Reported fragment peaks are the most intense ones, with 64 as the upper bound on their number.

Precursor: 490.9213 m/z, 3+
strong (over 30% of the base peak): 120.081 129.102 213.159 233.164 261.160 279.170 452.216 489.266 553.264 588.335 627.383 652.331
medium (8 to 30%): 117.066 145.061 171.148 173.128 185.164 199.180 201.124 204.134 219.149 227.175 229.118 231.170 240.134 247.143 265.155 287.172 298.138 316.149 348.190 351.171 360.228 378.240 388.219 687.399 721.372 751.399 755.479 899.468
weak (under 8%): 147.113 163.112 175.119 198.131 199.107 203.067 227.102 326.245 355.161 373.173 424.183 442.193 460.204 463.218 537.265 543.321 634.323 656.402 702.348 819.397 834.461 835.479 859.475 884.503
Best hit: GSIDSLFVVTTM[Oxidation]GK [0.99]
PTMs: oxidation on M12 | Chemical formula: C64H107N15O22S | Monoisotopic mass: 1469.7436 Da | Intensity explained: 56% | Backbone bonds with an ion: 10 of 13 | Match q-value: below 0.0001 | Species: Sordaria macrospora
What each peak is: 147.113 -> y1, 204.134 -> y2, 351.171 -> y3, 452.216 -> y4, 553.264 -> y5, 652.331 -> y6, 751.399 -> y7, 145.061 -> b2, 373.173 -> b4, 460.204 -> b5, 129.102 -> y1-H2O, 287.172 -> y3-CH4SO, 388.219 -> y4-CH4SO, 489.266 -> y5-CH4SO, 588.335 -> y6-CH4SO, 634.323 -> y6-H2O, 687.399 -> y7-CH4SO, 240.134 -> b3-H2O, 355.161 -> b4-H2O, 442.193 -> b5-H2O, 702.348 -> b7-H2O, 117.066 -> a2, 298.138 -> int. SID-H2O, 316.149 -> int. SID, 348.190 -> int. SLF, 360.228 -> int. LFV, 463.218 -> int. DSLF, 120.081 -> immonium F

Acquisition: Source species: Sordaria macrospora. Sample conditions: strain: R19027 (wild type); genotype: wild type; genome: PRJNA391581; material: mycelium; time: 7 days; medium: BMM liquid medium; method: trypsin digestion, pH 8. Peptides were generated by digestion with trypsin.